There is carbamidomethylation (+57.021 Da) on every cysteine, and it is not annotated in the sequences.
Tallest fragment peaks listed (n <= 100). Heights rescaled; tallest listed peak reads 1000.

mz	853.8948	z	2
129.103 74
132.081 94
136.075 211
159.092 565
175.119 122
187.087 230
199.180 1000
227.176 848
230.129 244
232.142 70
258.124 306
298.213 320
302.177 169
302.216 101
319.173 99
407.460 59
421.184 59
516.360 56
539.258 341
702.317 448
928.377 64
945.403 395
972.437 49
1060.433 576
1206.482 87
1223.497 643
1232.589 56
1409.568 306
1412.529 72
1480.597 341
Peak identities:
- imm. Y, 136.08
- imm. W, 159.09
- y1, 175.12
- a2, 199.18
- b2, 227.18
- internal AW-CO, 230.13
- y2, 232.14
- internal AW, 258.12
- b3, 298.21
- y3, 319.17
- internal AWY, 421.18
- y5, 539.26
- y6, 702.32
- y8-NH3, 928.38
- y8, 945.40
- y9, 1060.43
- y10-NH3, 1206.48
- y10, 1223.50
- y11, 1409.57
- y12, 1480.60
Suggested sequence: LIAWYDNEYGYSGR - 99%
PTMs: none | Molecular formula: C79H107N19O24 | Calculated monoisotopic mass: 1705.7736 Da | Precursor mass error: +0.8 ppm | Matched intensity: 88% | Bond coverage: 10 of 13 | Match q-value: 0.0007 | Source protein: Glyceraldehyde-3-phosphate dehydrogenase (GapC1, Q9M7R4) | Precursor neutral mass: 1705.775 Da

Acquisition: Taxonomy: Phaeodactylum tricornutum. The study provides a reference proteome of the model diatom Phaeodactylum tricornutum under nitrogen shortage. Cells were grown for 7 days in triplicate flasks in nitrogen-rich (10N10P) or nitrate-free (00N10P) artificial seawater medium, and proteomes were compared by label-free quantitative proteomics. Sample details: strain: Pt1 CCMP2561; material: cells; time: 7 days. The protease used was trypsin. Acquired on Q Exactive HF with HCD.